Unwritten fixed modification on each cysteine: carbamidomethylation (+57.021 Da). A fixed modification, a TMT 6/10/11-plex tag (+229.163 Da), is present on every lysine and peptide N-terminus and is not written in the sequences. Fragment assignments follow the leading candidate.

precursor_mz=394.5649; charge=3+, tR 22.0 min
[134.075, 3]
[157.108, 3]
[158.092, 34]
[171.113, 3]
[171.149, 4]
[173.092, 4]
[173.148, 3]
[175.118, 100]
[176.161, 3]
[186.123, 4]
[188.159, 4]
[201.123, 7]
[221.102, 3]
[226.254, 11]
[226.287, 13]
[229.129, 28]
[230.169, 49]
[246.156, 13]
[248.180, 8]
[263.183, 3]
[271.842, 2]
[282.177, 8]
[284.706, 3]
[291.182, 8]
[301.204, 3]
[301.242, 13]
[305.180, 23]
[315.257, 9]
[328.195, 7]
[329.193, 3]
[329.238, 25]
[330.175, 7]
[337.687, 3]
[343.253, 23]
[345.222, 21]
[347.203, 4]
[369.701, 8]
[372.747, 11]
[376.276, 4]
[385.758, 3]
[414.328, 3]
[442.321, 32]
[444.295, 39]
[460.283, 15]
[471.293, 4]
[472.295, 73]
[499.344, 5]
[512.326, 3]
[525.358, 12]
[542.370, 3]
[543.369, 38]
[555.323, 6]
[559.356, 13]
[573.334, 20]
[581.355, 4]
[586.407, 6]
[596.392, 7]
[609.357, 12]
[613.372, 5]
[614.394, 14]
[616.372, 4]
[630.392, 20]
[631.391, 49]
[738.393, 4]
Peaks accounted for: y1 at 175.12 | y2 at 246.16 | y3 at 345.22 | y4 at 444.30 | y5 at 573.33 | b1 at 343.25 | b2 at 472.30 | b3 at 609.36 | b3(2+) at 305.18 | b4 at 738.39 | b4(2+) at 369.70 | y1-H2O at 157.11 | y1-NH3 at 158.09 | y2-NH3 at 229.13 | y3-NH3 at 328.20 | y5-H2O at 555.32 | a1 at 315.26 | a3 at 581.36 | int. VA at 171.11 | tag ion at 230.17
Assignment: LEHEVVAR, very high
Formula: C49[13C]4H89N14[15N]O15 | Calculated mass: 1180.6767 Da | Error: -3.2 ppm | Cleavages seen: 7 of 7 | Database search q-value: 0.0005 | From protein: Chromodomain-helicase-DNA-binding protein 8 (CHD8, Q9HCK8) | Protein positions: 2026-2033 | Species: Homo sapiens | Measured neutral mass: 1180.673 Da | Order not fixed by the main ion series: none

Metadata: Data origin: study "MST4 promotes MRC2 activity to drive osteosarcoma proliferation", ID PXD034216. Sample source (organism): Homo sapiens. Sample conditions: strain: SaOS-2; material: osteosarcoma cells; tmt mix: MST4 overexpression and empty vector control, three replicates each. The protease here was trypsin. Fragmentation was carried out by HCD, with Orbitrap Fusion as the instrument.